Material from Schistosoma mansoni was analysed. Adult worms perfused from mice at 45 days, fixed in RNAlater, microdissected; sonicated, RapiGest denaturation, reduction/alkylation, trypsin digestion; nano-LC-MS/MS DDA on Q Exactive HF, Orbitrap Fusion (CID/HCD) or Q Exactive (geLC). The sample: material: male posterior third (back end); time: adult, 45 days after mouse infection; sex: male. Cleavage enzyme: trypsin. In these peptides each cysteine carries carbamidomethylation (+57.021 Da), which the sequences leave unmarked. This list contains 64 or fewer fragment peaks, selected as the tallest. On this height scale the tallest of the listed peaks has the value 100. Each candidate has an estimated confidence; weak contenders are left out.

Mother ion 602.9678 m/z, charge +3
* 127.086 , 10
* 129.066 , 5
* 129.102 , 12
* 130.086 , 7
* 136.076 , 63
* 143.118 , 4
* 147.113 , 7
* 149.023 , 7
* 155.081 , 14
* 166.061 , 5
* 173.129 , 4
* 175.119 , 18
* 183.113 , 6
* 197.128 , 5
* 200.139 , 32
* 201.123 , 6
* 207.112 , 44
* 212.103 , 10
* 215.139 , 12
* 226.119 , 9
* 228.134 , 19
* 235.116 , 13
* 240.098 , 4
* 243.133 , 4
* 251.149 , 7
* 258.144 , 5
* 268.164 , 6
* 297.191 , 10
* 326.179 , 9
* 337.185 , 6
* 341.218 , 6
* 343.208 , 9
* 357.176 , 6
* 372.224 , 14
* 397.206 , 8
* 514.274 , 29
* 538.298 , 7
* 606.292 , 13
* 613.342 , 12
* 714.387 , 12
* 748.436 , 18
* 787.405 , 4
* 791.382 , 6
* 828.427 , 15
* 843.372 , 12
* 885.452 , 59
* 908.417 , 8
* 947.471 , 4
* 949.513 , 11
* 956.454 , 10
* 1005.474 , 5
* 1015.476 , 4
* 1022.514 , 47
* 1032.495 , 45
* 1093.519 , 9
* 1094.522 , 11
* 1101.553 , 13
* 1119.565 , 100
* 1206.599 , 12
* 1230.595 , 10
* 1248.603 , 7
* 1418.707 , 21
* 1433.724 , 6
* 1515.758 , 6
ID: AYGPGLEPHGNTVGNPAR [0.99]
PTMs: none
Formula: C78H119N25O25
Precursor error: +0.4 ppm
Bond coverage: 12 of 17
Organism: Schistosoma mansoni
Fragment matches: y11 = 1119.565; imm Y = 136.076; y9 = 885.452; y10 = 1022.514; a2 = 207.112; y5 = 514.274; y14 = 1418.707; y1 = 175.119; y8 = 828.427; int. GP = 155.081; y11-H2O = 1101.553; y6 = 613.342; int. LE-CO = 215.139; y7 = 714.387; b11 13C = 1094.522; y12-H2O = 1230.595; int. NP = 212.103; int. GP-CO = 127.086; y3-NH3 = 326.179; y3 = 343.208; b11 = 1093.519; int. PGLE = 397.206; y12 = 1248.603; y15 = 1515.758; int. TV-H2O = 183.113; int. PGL = 268.164; int. TV = 201.123; int. TVG = 258.144; y10-NH3 = 1005.474; int. TV-CO = 173.129; int. LE = 243.133